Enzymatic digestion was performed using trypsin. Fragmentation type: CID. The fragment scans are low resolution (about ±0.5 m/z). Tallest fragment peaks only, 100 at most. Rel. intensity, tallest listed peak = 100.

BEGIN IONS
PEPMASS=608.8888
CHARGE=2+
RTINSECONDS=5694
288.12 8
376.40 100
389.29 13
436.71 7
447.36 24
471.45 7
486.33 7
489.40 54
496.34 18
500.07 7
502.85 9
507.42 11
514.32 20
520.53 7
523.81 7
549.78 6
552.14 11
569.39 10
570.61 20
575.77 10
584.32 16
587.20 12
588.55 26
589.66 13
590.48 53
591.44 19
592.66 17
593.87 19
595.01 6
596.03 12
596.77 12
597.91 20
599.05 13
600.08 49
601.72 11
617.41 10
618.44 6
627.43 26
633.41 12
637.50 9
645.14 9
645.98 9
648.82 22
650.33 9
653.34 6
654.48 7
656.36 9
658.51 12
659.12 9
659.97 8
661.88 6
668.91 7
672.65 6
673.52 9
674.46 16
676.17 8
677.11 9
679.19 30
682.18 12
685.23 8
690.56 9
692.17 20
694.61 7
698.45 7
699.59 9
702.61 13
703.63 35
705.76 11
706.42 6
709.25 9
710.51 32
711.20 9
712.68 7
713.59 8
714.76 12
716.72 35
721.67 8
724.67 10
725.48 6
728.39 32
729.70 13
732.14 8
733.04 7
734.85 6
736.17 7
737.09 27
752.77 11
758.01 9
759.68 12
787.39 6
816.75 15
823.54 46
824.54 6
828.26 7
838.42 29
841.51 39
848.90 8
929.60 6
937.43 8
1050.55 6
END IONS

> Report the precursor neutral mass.
Neutral mass: 1215.763 Da; formula: (m/z − 1.00728) × 2.

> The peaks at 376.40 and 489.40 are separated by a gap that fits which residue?
Between the peaks lies a gap of 113.00, matching leucine or isoleucine (L/I), for which the residue mass is 113.08.

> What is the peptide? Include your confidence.
TGEILLTLK[+229.1629]
ID confidence: 99%

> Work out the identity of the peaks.
288.12: b3, 376.40: y1, 471.45: y2-H2O, 486.33: a5, 489.40: y2, 496.34: b5-H2O, 514.32: b5, 590.48: y3, 591.44: y3 iso1, 600.08: precursor-H2O²⁺, 627.43: b6, 703.63: y4, 710.51: b7-H2O, 728.39: b7, 816.75: y5, 823.54: b8-H2O, 824.54: b8-H2O iso1, 841.51: b8

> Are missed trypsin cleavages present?
The peptide contains none.

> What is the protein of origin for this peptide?
Toll-like receptor 2 (Tlr2, Q9QUN7), residues 405 to 413.